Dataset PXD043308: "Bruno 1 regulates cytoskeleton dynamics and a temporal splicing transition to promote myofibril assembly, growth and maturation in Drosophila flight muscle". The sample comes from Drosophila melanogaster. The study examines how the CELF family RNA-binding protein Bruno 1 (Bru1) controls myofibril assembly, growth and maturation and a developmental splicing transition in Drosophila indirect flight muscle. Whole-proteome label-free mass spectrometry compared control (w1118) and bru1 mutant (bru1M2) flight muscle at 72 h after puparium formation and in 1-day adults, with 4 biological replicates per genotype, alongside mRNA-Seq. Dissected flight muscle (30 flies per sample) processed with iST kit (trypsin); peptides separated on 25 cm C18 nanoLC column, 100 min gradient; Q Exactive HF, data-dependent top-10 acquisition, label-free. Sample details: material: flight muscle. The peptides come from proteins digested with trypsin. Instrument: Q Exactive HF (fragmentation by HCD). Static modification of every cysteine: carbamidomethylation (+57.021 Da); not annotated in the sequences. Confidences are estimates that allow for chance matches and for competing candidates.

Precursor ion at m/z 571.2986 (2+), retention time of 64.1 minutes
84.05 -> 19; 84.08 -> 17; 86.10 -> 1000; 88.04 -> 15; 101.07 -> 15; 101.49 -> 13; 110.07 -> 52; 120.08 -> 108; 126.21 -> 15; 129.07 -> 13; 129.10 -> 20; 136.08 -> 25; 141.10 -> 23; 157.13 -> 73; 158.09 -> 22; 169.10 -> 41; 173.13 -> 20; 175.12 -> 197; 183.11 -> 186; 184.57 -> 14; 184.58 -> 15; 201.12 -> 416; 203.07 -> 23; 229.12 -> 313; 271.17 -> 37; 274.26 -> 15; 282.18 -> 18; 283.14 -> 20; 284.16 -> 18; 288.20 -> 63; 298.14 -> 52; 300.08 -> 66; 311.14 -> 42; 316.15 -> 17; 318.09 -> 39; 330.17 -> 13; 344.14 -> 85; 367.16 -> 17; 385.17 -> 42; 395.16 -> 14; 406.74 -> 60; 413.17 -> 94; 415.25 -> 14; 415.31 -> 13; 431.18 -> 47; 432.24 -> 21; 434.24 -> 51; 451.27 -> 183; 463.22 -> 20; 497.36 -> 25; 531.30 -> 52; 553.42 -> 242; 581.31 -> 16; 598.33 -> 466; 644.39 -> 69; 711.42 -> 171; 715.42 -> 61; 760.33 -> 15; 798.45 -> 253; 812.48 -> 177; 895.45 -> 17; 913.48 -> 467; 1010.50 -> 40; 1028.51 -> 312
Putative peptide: LDDSLFYLR
ID confidence: confident, 99%
Could also be: -
Monoisotopic mass: 1140.5815 Da; Precursor error: +1.0 ppm; Backbone bonds with an ion: 8 of 8; Protein: Large ribosomal subunit protein bL19m (mRpL19, Q9VHN6); Neutral mass: 1140.583 Da; Residues the ladder does not order: none
Fragment assignments: 86.10 imm L/I | 88.04 imm D | 120.08 imm F | 136.08 imm Y | 158.09 y1-NH3 | 175.12 y1 | 201.12 a2 | 203.07 int. DS | 229.12 b2 | 271.17 y2-NH3 | 283.14 int. FY-CO | 288.20 y2 | 300.08 int. DDS-H2O | 311.14 int. FY | 316.15 a3 | 318.09 int. DDS | 344.14 b3 | 413.17 b4-H2O | 431.18 b4 | 434.24 y3-NH3 | 451.27 y3 | 463.22 int. DSLF | 598.33 y4 | 711.42 y5 | 798.45 y6 | 913.48 y7 | 1010.50 y8-H2O | 1028.51 y8